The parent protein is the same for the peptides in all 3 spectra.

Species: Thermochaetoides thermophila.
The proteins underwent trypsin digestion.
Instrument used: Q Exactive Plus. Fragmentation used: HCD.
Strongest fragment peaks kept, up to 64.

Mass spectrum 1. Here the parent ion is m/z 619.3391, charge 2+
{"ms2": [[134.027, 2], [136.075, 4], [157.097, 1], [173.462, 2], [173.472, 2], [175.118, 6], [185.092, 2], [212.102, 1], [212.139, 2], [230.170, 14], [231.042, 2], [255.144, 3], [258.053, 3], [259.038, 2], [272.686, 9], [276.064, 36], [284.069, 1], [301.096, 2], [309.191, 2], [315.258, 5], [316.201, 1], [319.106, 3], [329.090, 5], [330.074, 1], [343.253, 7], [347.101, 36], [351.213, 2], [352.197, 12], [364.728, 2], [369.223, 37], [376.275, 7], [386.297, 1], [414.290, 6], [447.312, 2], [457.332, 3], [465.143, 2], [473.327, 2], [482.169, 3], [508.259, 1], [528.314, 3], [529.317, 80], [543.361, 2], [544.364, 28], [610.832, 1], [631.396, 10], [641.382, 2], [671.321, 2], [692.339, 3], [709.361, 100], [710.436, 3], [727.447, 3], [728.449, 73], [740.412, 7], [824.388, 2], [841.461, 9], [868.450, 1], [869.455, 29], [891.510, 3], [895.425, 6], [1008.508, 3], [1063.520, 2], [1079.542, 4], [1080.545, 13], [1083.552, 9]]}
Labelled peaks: 175.118 y1 +R | 369.223 y3 +PP | 709.361 y6 +PNE | 824.388 y7 +D | 895.425 y8 +A | 343.253 b1 +[+229.1629]-L | 414.290 b2 +A | 529.317 b3 +D | 740.412 b5 +PN | 869.455 b6 +E | 255.144 y2-NH3 | 351.213 y3-H2O | 352.197 y3-NH3 | 692.339 y6-NH3 | 315.258 a1 | 386.297 a2 | 841.461 a6 | 610.832 precursor-NH3^2+ | 212.102 internal-PN | 230.170 cleaved tag
Candidates, best first:
  [+229.1629]-LADPNEPPR (99%)

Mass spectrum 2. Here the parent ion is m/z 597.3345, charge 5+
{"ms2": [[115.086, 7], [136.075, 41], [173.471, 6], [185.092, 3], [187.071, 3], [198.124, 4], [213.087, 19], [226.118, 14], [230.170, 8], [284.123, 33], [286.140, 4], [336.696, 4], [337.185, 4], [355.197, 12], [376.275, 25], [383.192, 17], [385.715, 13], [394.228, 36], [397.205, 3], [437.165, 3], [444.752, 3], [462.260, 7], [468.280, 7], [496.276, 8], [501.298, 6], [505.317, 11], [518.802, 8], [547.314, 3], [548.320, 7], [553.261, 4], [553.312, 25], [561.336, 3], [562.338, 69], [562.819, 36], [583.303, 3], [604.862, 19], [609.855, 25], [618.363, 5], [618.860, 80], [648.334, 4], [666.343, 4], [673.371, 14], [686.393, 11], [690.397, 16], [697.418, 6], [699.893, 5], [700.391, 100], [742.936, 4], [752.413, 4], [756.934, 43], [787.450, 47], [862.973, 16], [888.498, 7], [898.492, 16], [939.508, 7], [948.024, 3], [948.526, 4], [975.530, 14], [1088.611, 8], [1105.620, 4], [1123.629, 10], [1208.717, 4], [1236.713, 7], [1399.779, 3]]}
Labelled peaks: 376.275 y1 +K[+229.1629] | 505.317 y2 +E | 562.338 y3 +G | 690.397 y4 +Q | 787.450 y5 +P | 394.228 y5^2+ | 888.498 y6 +T | 444.752 y6^2+ | 975.530 y7 +S | 1088.611 y8 +L | 501.298 b2 +[+229.1629]-RD | 697.418 b4 +PV | 462.260 b6^2+ +PE | 518.802 b7^2+ +L | 1123.629 b8 +S | 1236.713 b9 +I | 618.860 b9^2+ | 1399.779 b10 +Y | 700.391 b10^2+ | 756.934 b11^2+ +L | 862.973 b13^2+ +PD | 898.492 b14^2+ +A | 948.024 b15^2+ +V | 673.371 y4-NH3 | 336.696 y4-H2O^2+ | 385.715 y5-NH3^2+ | 1105.620 b8-H2O | 553.312 b8-H2O^2+ | 609.855 b9-H2O^2+ | 939.508 b15-NH3^2+ | 1208.717 a9 | 185.092 internal-DP-CO | 187.071 internal-DA | 198.124 internal-PQ-CO | 213.087 internal-DP | 226.118 internal-PQ | 284.123 internal-PDA | 286.140 internal-DAV | 383.192 internal-PDAV | 397.205 internal-LPDA | 496.276 internal-PDAVL | 136.075 imm Y | 230.170 cleaved tag | 948.526 b15^2+ iso1
Candidates, best first:
  [+229.1629]-RDPVPELSIYLPDAVLSTPQGEK[+229.1629] (99%)

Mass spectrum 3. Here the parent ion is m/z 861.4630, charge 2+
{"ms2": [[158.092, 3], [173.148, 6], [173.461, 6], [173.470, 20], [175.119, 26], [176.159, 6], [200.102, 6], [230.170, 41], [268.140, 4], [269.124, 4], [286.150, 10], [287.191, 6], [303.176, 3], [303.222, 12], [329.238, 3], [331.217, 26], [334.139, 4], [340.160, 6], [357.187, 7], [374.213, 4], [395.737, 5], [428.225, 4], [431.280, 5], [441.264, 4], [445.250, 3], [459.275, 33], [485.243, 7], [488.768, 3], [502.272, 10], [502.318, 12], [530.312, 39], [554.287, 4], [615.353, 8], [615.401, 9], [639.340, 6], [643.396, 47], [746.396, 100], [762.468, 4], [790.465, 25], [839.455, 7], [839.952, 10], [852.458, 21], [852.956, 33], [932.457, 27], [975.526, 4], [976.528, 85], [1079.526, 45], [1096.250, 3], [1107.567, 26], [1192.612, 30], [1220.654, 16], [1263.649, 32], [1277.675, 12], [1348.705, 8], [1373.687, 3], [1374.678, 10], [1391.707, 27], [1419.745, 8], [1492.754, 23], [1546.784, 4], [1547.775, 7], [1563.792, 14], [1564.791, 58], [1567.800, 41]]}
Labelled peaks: 175.119 y1 +R | 303.176 y2 +Q | 374.213 y3 +A | 445.250 y4 +A | 502.272 y5 +G | 615.353 y6 +L | 746.396 y7 +M | 932.457 y9 +AD | 1079.526 y10 +F | 1192.612 y11 +L | 1263.649 y12 +A | 1391.707 y13 +Q | 331.217 b1 +[+229.1629]-T | 459.275 b2 +Q | 530.312 b3 +A | 643.396 b4 +L | 790.465 b5 +F | 976.528 b7 +AD | 1107.567 b8 +M | 1220.654 b9 +L | 1277.675 b10 +G | 1348.705 b11 +A | 1419.745 b12 +A | 158.092 y1-NH3 | 286.150 y2-NH3 | 357.187 y3-NH3 | 428.225 y4-NH3 | 485.243 y5-NH3 | 1373.687 y13-H2O | 1374.678 y13-NH3 | 441.264 b2-H2O | 303.222 a1 | 431.280 a2 | 502.318 a3 | 615.401 a4 | 762.468 a5 | 852.458 precursor-H2O^2+ | 852.956 precursor-NH3^2+ | 200.102 internal-QA | 334.139 internal-FAD | 230.170 cleaved tag
Candidates, best first:
  [+229.1629]-TQALFADMLGAAQR (99%)

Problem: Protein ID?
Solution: PH domain-containing protein (CTHT_0043960, G0S8Z2, Chaetomium thermophilum).

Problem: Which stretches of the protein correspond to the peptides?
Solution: TQALFADMLGAAQR (309-322), LADPNEPPR (340-348), RDPVPELSIYLPDAVLSTPQGEK (407-429).

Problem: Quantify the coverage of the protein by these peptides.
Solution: 46 of its 550 residues (8%).